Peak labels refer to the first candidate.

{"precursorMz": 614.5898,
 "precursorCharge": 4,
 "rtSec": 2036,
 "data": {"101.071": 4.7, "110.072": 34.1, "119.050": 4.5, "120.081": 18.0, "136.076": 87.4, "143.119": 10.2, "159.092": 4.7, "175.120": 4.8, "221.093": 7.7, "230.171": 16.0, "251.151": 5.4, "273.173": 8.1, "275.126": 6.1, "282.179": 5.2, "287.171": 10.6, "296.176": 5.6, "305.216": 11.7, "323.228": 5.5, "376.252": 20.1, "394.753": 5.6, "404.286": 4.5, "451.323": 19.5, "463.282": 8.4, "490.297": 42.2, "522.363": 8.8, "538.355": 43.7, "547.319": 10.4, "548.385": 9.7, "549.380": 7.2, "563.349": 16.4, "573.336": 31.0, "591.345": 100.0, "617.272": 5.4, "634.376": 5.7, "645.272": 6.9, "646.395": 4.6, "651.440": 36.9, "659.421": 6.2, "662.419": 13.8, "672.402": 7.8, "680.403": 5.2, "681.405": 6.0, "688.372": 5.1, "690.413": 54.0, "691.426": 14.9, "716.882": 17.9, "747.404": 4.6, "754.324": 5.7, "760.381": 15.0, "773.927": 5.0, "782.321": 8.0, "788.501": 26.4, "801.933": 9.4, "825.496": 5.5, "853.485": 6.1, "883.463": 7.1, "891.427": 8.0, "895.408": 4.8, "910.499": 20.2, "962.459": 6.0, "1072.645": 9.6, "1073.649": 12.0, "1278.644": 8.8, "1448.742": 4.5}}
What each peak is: 110.072 immonium H, 120.081 immonium F, 136.076 immonium Y, 221.093 internal YG, 251.151 internal HL, 275.126 internal HH, 305.216 cleaved tag, 376.252 b(1), 394.753 y(4)++, 451.323 y(1), 463.282 y(5)++, 490.297 b(2), 538.355 y(2), 563.349 a(3), 573.336 b(3)-H2O, 591.345 b(3), 651.440 y(3), 662.419 a(4), 672.402 b(4)-H2O, 688.372 y(9)++, 690.413 b(4), 716.882 y(10)++, 788.501 y(4), 801.933 y(12)++, 853.485 b(5), 883.463 y(13)++, 910.499 b(6)
ID: (tmtpro)-ANTVYGLGFSSEHHLSK(tmtpro)
Confidence: 99%
PTMs: a TMTpro tag on the N-terminus and a TMTpro tag on K17
Calculated monoisotopic mass: 2454.3153 Da
Mass error: +6.0 ppm
Matched intensity: 71%
From protein: Homer protein homolog 1 (Homer1, Q9Z2Y3)
Location: 82-98
Measured neutral mass: 2454.330 Da

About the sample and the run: Material from Mus musculus was analysed. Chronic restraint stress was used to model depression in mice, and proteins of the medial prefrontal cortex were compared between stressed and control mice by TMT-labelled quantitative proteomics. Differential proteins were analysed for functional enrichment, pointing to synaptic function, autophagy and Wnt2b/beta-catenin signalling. The sample: material: medial prefrontal cortex. The peptides come from proteins digested with trypsin. MS/MS acquired on Orbitrap Fusion Lumos.